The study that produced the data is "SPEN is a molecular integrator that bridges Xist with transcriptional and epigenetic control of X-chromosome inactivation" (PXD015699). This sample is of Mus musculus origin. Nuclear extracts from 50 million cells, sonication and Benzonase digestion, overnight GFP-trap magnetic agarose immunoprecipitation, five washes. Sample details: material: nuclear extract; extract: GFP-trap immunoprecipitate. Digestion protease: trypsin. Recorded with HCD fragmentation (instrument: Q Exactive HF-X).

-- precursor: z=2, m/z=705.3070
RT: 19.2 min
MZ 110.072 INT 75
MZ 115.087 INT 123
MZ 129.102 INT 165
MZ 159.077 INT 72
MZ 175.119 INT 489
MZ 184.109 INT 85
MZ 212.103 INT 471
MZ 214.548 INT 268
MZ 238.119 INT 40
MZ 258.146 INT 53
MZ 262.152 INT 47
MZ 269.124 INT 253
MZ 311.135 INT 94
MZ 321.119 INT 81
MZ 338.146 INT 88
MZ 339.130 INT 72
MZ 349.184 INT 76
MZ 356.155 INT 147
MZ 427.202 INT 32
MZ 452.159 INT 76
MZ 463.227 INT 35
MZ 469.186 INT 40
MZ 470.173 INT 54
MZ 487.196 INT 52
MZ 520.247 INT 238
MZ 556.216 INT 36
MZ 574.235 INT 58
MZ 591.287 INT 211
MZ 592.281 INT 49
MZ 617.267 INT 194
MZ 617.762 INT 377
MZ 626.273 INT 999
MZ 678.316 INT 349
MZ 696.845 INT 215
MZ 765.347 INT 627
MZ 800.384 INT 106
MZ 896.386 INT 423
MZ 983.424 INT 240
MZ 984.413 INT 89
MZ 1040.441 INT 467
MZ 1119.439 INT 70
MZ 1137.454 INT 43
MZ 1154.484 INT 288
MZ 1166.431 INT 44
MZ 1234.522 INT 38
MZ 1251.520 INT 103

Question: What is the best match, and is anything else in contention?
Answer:
#1 ASPNGSMSSAGNSSR [99%]

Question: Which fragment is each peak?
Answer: [(175.119, "y1 +R"), (262.152, "y2 +S"), (349.184, "y3 +S"), (463.227, "y4 +N"), (520.247, "y5 +G"), (591.287, "y6 +A"), (678.316, "y7 +S"), (765.347, "y8 +S"), (896.386, "y9 +M"), (983.424, "y10 +S"), (1040.441, "y11 +G"), (1154.484, "y12 +N"), (626.273, "y13++ +P"), (159.077, "b2 +AS"), (1137.454, "y12-NH3"), (1234.522, "y13-NH3"), (617.267, "y13-H2O++"), (617.762, "y13-NH3++"), (238.119, "b3-H2O"), (184.109, "int(PN-CO)"), (212.103, "int(PN)"), (269.124, "int(PNG)"), (356.155, "int(SPNG)"), (487.196, "int(PNGSM)")]

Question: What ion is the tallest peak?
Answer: The peak at m/z 626.273 comes from y13++, that is, the last 13 residues (PNGSMSSAGNSSR), charge 2+.

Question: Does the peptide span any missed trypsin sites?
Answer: It has none.

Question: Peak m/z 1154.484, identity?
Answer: That's y12 at m/z 1154.484, in other words the last 12 residues (NGSMSSAGNSSR), charge 1+.